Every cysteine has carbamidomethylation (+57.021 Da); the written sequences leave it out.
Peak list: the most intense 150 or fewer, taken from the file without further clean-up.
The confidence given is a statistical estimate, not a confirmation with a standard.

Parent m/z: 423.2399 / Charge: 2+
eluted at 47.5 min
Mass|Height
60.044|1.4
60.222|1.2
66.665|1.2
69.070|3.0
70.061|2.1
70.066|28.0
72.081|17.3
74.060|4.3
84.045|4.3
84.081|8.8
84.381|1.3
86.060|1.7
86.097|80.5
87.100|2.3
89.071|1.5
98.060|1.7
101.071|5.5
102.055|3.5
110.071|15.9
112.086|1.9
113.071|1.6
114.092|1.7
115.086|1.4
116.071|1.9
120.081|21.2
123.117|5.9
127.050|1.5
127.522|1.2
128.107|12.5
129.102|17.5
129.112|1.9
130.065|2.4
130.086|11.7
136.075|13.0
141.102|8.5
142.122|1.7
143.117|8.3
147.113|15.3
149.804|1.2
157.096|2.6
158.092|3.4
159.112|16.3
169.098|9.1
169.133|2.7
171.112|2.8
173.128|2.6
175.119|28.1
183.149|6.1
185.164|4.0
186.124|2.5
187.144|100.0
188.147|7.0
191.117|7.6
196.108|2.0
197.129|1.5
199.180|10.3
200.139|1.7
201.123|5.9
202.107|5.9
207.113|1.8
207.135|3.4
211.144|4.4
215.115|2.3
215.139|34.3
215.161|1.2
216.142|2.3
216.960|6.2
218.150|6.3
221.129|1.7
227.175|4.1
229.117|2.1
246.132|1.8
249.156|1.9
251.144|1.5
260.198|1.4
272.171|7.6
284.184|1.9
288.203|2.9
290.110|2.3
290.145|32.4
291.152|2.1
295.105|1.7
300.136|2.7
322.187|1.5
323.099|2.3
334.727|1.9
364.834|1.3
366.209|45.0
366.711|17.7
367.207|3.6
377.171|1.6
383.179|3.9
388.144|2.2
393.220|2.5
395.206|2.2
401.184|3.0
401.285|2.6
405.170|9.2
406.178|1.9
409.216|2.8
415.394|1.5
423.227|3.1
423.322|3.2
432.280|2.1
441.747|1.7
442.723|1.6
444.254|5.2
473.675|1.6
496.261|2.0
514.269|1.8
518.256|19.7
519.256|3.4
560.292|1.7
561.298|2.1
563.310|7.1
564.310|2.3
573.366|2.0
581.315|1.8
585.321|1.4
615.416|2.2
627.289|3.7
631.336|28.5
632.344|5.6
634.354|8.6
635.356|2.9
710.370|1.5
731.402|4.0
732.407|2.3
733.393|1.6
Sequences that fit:
1. TLIIDDR, 0.90
Molecular formula: C36H64N10O13 | Theoretical neutral mass: 844.4654 Da | Precursor error: -0.2 ppm | Explained intensity: 44% | Bonds covered: 5 of 6 | Source protein: [Pyruvate dehydrogenase [acetyl-transferring]]-phosphatase 2, mitochondrial (Pdp2, Q504M2) | Residues the ladder does not order: T1-L2
Fragment matches:
74.06,a(1)+
86.10,immonium L/I
87.10,immonium L/I isotope
112.09,immonium R-NH3
129.11,immonium R
158.09,y(1)-NH3+
175.12,y(1)+
187.14,a(2)+
188.15,a(2)+ isotope
197.13,b(2)-H2O+
199.18,internal LI-CO
201.12,internal ID-CO
215.14,b(2)+
216.14,b(2)+ isotope
227.18,internal LI
229.12,internal ID
290.15,y(2)+
291.15,y(2)+ isotope
388.14,y(3)-NH3+
405.17,y(3)+
518.26,y(4)+
519.26,y(4)+ isotope
631.34,y(5)+
632.34,y(5)+ isotope

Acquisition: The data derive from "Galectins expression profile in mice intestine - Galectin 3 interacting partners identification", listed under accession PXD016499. The sample was taken from Mus musculus. Experimental condition: strain: C57BL/6; material: jejunum enterocytes. Peptides were produced with trypsin as the protease. Fragmentation used: HCD.